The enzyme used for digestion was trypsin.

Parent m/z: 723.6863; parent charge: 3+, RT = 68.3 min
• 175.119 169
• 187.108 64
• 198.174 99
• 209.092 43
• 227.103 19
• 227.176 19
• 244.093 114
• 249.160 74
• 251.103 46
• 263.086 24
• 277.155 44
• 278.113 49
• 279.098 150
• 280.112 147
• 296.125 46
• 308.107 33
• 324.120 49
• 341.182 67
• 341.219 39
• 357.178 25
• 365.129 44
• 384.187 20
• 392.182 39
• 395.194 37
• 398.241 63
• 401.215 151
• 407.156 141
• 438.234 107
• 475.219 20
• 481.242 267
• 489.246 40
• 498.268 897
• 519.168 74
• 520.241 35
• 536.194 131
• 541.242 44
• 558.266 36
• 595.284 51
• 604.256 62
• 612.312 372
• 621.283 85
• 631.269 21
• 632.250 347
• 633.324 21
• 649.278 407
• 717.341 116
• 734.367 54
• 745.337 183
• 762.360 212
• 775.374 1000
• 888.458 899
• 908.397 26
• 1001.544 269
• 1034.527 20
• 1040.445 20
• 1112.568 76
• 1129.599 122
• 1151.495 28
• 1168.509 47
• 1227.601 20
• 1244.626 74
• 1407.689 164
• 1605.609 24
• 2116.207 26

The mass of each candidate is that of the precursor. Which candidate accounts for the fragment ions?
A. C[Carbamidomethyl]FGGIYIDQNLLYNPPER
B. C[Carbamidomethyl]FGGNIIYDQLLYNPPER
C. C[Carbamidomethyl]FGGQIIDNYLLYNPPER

Choose B, C[Carbamidomethyl]FGGNIIYDQLLYNPPER. How many b and y ions does each candidate match? 10 for A, 17 for B and 10 for C.

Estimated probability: 99%
Explained peaks:
y6	775.374
y7	888.458
y4	498.268
b6	649.278
y5	612.312
b6-17	632.250
y8	1001.544
y4-17	481.242
b7	762.360
b7-17	745.337
y1	175.119
y11	1407.689
y3	401.215
int(YD)	279.098
a2	280.112
int(YDQ)	407.156
b5	536.194
y9	1129.599
int(DQ)	244.093
a6	621.283
y9-17	1112.568
int(IY-28)	249.160
b5-17	519.168
y10	1244.626
int(GNII)	398.241
a7	734.367
y5-17	595.284
int(YN)	278.113
b10	1168.509
int(YD-28)	251.103
b3	365.129
int(IY)	277.155
int(PE-18)	209.092
int(NII)	341.219
int(IYD)	392.182
int(IYDQ)	520.241
b2	308.107
b10-17	1151.495
b8-17	908.397
int(DQL)	357.178
b6-18	631.269
y10-17	1227.601
y3-17	384.187
b9	1040.445
int(II)	227.176
int(PE)	227.103